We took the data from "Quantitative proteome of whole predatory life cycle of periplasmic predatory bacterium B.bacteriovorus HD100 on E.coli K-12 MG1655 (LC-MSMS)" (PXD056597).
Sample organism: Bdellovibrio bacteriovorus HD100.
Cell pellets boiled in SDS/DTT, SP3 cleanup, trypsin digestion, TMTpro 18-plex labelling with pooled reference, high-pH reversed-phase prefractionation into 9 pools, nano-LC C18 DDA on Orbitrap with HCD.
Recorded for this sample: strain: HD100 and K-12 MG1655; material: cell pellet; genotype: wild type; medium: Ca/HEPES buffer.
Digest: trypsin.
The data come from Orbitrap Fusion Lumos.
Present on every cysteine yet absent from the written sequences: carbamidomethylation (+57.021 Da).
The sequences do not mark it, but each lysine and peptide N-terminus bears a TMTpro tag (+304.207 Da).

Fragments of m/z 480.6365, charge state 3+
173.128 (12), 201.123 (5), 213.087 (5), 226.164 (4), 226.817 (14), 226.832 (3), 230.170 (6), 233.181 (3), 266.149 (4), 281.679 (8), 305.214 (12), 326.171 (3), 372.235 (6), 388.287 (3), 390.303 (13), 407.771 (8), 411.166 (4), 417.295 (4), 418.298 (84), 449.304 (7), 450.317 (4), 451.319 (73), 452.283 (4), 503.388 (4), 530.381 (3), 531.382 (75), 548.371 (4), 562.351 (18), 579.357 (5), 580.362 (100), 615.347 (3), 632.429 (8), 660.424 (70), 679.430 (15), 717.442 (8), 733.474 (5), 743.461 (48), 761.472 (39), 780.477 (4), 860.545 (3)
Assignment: LIETVEK
Confidence: strong
Competing matches: n/a
Modified residues: only the fixed ones
Molecular formula: C53[13C]14H116N10[15N]4O19
Monoisotopic mass: 1438.8892 Da
Intensity explained: 86%
Bonds covered: 6 of 6
Measured neutral mass: 1438.888 Da
Ion assignments:
173.128 12 internal TV-28
201.123 5 internal TV
213.087 5 none
226.164 4 y1^2
226.817 14 none
226.832 3 none
230.170 6 none
233.181 3 none
266.149 4 none
281.679 8 y2-18^2
305.214 12 cleaved tag
326.171 3 none
372.235 6 none
388.287 3 none
390.303 13 a1
407.771 8 none
411.166 4 none
417.295 4 none
418.298 84 b1
449.304 7 none
450.317 4 none
451.319 73 y1
452.283 4 none
503.388 4 a2
530.381 3 none
531.382 75 b2
548.371 4 none
562.351 18 y2-18
579.357 5 none
580.362 100 y2
615.347 3 none
632.429 8 a3
660.424 70 b3
679.430 15 y3
717.442 8 none
733.474 5 a4
743.461 48 b4-18
761.472 39 b4
780.477 4 y4
860.545 3 b5